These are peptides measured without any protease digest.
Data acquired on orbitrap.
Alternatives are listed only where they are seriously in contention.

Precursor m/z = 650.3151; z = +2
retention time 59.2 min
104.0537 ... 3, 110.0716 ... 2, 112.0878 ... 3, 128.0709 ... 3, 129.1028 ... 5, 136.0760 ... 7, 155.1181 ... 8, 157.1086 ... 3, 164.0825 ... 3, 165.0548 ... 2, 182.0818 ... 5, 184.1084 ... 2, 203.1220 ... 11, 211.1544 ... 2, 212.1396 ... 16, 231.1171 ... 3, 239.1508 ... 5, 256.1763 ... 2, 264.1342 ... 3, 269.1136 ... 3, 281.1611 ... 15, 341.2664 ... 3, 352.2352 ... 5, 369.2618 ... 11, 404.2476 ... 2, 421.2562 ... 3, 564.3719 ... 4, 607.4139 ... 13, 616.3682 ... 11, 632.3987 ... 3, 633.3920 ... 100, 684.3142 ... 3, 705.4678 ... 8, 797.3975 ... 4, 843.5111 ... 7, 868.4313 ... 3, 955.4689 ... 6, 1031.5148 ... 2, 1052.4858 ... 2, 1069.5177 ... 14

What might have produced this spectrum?
VMNSALRQMSY [high]

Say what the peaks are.
104.0537 imm. M | 112.0878 imm. R-17 | 136.0760 imm. Y | 182.0818 y1 | 203.1220 a2 | 231.1171 b2 | 269.1136 y2 | 684.3142 y5 | 797.3975 y6 | 868.4313 y7 | 955.4689 y8 | 1031.5148 b9 | 1052.4858 y9-17 | 1069.5177 y9